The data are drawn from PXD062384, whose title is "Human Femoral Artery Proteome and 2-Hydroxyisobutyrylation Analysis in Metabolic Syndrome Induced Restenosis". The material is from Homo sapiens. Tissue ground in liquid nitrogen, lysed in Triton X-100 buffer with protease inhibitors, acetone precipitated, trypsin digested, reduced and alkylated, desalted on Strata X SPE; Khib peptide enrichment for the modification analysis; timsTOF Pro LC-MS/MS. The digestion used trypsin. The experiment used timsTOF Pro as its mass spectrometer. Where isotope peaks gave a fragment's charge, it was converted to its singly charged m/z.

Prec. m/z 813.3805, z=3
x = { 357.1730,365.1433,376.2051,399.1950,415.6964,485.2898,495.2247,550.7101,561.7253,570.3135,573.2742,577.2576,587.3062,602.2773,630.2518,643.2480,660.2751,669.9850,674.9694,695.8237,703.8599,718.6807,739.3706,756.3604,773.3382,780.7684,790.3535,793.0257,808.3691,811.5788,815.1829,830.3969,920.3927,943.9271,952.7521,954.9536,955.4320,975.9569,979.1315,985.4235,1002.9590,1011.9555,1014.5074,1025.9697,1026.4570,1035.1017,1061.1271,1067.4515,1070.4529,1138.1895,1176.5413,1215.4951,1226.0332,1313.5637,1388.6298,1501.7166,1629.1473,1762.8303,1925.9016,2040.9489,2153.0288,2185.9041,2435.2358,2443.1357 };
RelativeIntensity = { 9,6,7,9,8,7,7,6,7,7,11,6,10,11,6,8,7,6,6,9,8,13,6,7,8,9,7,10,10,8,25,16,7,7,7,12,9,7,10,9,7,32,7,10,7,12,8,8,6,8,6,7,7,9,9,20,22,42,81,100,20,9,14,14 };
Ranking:
* GNNLNYNFLENMALENHGFAR [0.99]
PTMs: none; Formula: C106H156N32O33S; Theoretical neutral mass: 2437.1233 Da; Bonds covered: 12 of 20; Protein match: Inter-alpha-trypsin inhibitor heavy chain H3 (ITIH3, Q06033); Organism: Homo sapiens; Peptide ends: one end was not made by the enzyme; Order taken from the database: G1-N2, E10-N11, A13-L14, E15-N16, H17-R21
Ions assigned:
ion	m/z
y16	1925.9016
y15	1762.8303
y17-NH3^2+	1011.9555
y13	1501.7166
y18	2153.0288
y7	830.3969
y16-NH3^2+	954.9536
y10^2+	573.2742
y5	587.3062
b4	399.1950
internal-LEN	357.1730
y12	1388.6298
y7^2+	415.6964
b8-NH3	920.3927
b7	790.3535
y19^3+	756.3604
b5-H2O	495.2247
y9	1014.5074
y3-NH3	376.2051